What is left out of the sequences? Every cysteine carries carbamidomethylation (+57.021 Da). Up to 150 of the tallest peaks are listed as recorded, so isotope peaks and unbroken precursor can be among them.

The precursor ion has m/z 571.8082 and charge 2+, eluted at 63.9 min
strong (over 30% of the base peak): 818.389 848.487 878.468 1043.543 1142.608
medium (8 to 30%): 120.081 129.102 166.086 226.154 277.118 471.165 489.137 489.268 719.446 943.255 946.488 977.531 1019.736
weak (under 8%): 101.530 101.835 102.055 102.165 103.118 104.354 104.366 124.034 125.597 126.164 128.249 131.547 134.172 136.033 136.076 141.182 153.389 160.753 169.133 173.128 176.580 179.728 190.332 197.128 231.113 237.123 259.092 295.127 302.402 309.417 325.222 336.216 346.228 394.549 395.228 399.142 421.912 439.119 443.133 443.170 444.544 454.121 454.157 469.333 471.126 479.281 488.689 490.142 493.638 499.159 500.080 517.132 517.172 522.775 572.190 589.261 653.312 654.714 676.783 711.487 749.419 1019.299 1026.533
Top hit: VPKPPSIEEF (confidence 99%)
PTMs: none; Monoisotopic mass: 1141.6019 Da; Explained intensity: 58%; Cleavages seen: 6 of 9; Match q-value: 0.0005; Taxon: Homo sapiens; Residues whose order the peaks leave open: P4-I7
Peak labels: y1 (166.086), y2 (295.127), y7 (818.389), y8 (946.488), y9 (1043.543), b2 (197.128), b3 (325.222), b7 (719.446), b8 (848.487), b9 (977.531), b9^2+ (489.268), y2-H2O (277.118), a2 (169.133), precursor (1142.608), internal PK (226.154), internal EE (259.092), internal PPSI (395.228), internal PPSIEE (653.312), immonium E (102.055), immonium F (120.081)

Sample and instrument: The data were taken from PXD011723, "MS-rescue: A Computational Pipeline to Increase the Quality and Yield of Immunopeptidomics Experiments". The sample derives from Homo sapiens. No protease digestion was performed before the peptides were measured. The peptides were measured on Orbitrap Fusion Lumos.